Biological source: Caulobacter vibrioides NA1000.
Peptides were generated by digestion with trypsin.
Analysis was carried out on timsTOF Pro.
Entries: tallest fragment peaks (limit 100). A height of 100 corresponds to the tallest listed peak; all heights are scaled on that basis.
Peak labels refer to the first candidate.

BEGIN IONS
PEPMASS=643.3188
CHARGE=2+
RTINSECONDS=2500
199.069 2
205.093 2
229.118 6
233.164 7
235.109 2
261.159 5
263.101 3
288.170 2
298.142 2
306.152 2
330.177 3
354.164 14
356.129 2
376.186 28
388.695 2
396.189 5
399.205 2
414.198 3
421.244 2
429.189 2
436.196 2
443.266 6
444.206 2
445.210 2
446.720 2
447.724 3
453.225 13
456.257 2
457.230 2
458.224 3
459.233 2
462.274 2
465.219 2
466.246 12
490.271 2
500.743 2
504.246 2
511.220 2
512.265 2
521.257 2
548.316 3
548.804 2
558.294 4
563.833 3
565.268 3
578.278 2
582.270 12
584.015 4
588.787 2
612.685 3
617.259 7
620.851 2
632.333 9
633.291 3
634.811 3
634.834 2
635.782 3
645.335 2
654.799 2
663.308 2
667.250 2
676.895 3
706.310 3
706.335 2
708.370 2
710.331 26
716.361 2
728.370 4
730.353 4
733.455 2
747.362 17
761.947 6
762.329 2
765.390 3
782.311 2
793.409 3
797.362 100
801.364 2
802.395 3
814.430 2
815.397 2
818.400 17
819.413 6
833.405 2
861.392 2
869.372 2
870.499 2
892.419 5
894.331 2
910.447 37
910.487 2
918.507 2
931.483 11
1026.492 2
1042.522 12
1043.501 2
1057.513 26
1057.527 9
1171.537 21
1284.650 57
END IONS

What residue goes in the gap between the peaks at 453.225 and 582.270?
The residue mass of glutamate (E) is 129.043, which matches the gap of 129.045.

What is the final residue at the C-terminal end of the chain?
Arginine (R)

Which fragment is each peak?
- 453.23: y3
- 582.27: y4
- 710.33: y5
- 797.36: y6
- 910.45: y7
- 1057.51: y8
- 229.12: b2
- 376.19: b3
- 833.41: b7
- 436.20: y3-NH3
- 446.72: y7-H2O 2+
- 558.29: b5-H2O
- 815.40: b7-H2O
- 634.81: p-NH3 2+
- 233.16: internal-FL-CO
- 235.11: internal-DF-CO
- 261.16: internal-FL
- 263.10: internal-DF
- 458.22: internal-LSQE

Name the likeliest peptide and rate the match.
- LDFLSQEFMR (99%)

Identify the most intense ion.
mz=797.362; ion=y6; description=the last 6 residues (SQEFMR), charge 1+

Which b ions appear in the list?
b2, b3 and b7.